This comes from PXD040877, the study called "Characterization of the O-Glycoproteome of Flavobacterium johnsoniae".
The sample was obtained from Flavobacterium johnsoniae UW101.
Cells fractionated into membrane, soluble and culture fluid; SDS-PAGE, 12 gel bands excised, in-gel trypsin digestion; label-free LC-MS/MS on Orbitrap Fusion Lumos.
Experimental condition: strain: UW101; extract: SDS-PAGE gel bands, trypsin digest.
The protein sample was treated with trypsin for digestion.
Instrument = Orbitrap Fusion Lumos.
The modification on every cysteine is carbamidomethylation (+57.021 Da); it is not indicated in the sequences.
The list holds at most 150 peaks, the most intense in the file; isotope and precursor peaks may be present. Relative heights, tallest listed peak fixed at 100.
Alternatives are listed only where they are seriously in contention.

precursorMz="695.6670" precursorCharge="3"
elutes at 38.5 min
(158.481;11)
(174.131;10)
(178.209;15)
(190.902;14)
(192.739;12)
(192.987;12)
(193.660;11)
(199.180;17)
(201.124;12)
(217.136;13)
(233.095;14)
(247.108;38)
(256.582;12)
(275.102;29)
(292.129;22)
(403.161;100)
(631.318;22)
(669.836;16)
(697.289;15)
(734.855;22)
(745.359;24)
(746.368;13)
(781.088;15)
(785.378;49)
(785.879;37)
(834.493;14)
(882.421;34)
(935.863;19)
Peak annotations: y2-NH3 = 201.124 | internal-TM = 233.095 | a2 = 247.108 | b2 = 275.102 | internal-YQ = 292.129 | b3 = 403.161 | y5 = 631.318 | y12^2 = 734.855 | y6 = 745.359 | y6 iso1 = 746.368 | y13^2 = 785.378 | y13^2 iso1 = 785.879 | y7 = 882.421
Peptide: [-17.0265]-QYQITMLDNLHNFHEAK (fairly confident)
Modified residues: cyclisation to pyroglutamate on the N-terminus | Theoretical neutral mass: 2083.9786 Da | Cleavages seen: 7 of 16 | Protein's organism: Flavobacterium johnsoniae | Precursor neutral mass: 2083.979 Da | Residues whose order the peaks leave open: Q1-Y2, M6-L10, F13-K17